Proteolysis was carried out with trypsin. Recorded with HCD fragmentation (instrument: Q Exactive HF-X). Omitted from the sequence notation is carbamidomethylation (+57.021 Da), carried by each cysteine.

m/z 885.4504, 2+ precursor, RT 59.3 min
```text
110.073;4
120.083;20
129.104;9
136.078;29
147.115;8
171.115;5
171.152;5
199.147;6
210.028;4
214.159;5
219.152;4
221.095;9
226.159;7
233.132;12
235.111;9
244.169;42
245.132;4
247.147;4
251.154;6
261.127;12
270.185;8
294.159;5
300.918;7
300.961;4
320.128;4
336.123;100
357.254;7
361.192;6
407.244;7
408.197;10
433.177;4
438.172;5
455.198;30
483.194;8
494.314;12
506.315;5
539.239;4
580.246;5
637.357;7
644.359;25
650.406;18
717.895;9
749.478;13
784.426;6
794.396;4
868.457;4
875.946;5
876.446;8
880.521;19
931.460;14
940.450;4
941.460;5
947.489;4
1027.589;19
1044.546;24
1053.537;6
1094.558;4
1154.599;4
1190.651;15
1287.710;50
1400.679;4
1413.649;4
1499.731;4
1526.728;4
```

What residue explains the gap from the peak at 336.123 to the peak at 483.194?
It works out to 147.071, which fits phenylalanine (F) (residue mass 147.068).

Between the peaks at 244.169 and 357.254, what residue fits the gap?
Observed 113.085, residue mass 113.084, matched to leucine or isoleucine (L/I).

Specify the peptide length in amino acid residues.
The peptide is 15 residues long.

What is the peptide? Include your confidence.
YGDFPYFMVGVHLPK (99%)

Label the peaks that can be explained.
y1 +K = 147.115, y2 +P = 244.169, y3 +L = 357.254, y4 +H = 494.314, y6 +GV = 650.406, y7 +V = 749.478, y8 +M = 880.521, y9 +F = 1027.589, y10 +Y = 1190.651, y11 +P = 1287.710, y11^2+ = 644.359, y12^2+ +F = 717.895, b2 +YG = 221.095, b3 +D = 336.123, b4 +F = 483.194, b5 +P = 580.246, b12 = 1413.649, b13 +L = 1526.728, y1-18 = 129.104, y2-18 = 226.159, a4 = 455.198, precursor-18^2+ = 876.446, PY-28 internal = 233.132, FP internal = 245.132, HL internal = 251.154, PY internal = 261.127, GVH internal = 294.159, GDF internal = 320.128, GVHL internal = 407.244, FPY internal = 408.197, PYFM internal = 539.239, imm(H) = 110.073, imm(F) = 120.083, imm(Y) = 136.078

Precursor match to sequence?
+12.2 ppm, based on a calculated m/z of 885.4396.

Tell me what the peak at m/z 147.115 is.
The peak at m/z 147.115 is assigned to y1, which represents the last residue (K), charge 1+.

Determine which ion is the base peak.
At m/z 336.123 the ion is b3, which denotes the first 3 residues (YGD), charge 1+.